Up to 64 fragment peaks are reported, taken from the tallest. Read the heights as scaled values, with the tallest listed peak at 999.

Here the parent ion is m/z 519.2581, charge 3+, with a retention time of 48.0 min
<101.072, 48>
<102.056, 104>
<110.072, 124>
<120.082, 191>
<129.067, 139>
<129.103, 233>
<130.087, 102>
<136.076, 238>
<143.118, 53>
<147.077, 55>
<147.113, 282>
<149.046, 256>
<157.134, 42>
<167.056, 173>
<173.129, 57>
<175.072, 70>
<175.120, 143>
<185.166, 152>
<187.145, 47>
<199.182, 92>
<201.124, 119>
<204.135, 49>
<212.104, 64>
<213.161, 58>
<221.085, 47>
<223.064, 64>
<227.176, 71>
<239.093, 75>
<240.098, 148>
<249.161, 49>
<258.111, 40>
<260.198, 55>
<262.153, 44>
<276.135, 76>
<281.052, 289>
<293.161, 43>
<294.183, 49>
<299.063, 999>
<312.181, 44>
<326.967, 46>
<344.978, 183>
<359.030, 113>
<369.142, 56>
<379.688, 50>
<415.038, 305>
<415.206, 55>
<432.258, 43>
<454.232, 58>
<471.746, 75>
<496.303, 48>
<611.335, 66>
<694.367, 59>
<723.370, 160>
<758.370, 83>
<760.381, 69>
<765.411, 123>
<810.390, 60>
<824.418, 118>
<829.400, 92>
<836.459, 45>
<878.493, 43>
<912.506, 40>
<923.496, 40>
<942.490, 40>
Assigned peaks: y1 at 175.120 | y2 at 312.181 | y4 at 496.303 | y5 at 611.335 | y6 at 758.370 | y6 2+ at 379.688 | y7 at 829.400 | y7 2+ at 415.206 | y8 at 942.490 | y8 2+ at 471.746 | b2 at 258.111 | y6-CH4SO at 694.367 | y7-CH4SO at 765.411 | y8-CH4SO at 878.493 | b2-H2O at 240.098 | b3-H2O at 369.142 | a1 at 102.056 | imm. Q at 101.072 | imm. H at 110.072
Putative peptide: EQEAGVLAM(ox)DALHR
Probability correct: 99%
PTMs: oxidation on M9 | Elemental formula: C64H106N20O23S | Calculated monoisotopic mass: 1554.7460 Da | Explained intensity: 20% | Cleavages seen: 8 of 13 | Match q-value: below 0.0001 | Species: Homo sapiens | Measured neutral mass: 1554.752 Da | Residues whose order the peaks leave open: E1-Q2, E3-V6, A11-L12

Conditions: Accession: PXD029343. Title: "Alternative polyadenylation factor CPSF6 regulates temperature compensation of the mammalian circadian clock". The sample was taken from Homo sapiens. Conditions of this sample: strain: U-2 OS; material: cells. The digest was prepared with trypsin. Acquisition details: instrument Q Exactive HF, fragmentation HCD.